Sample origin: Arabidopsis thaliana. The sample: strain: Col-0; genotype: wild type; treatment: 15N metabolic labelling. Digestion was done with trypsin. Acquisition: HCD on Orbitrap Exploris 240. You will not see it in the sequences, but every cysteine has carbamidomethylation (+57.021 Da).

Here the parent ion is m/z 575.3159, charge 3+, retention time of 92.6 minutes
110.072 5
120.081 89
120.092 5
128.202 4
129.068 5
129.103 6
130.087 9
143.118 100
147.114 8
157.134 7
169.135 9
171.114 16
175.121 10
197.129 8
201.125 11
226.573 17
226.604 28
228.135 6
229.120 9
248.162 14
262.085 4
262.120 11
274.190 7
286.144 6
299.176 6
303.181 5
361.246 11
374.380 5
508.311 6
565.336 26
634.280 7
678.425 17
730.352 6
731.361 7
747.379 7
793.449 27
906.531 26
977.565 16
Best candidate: GLSDFNLALDLGFLTK
Probability correct: 99%
Formula: C80H126N18O24 | Theoretical neutral mass: 1722.9192 Da | Explained intensity: 76% | Cleavages seen: 11 of 15 | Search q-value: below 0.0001 | Protein match: Magnesium-protoporphyrin IX monomethyl ester [oxidative] cyclase, chloroplastic (CRD1, Q9M591) | Taxon: Arabidopsis thaliana | Observed mass: 1722.926 Da | Order not shown by the fragments: G1-L2, S3-N6
Ion assignments: 120.081: imm(F), 129.103: y1-H2O, 130.087: y1-NH3, 143.118: a2, 147.114: y1, 171.114: b2, 201.125: LS internal, 228.135: NL internal, 229.120: LD internal, 248.162: y2, 262.120: FN internal, 361.246: y3, 508.311: y4, 565.336: y5, 634.280: b6, 678.425: y6, 730.352: b7-NH3, 747.379: b7, 793.449: y7, 906.531: y8, 977.565: y9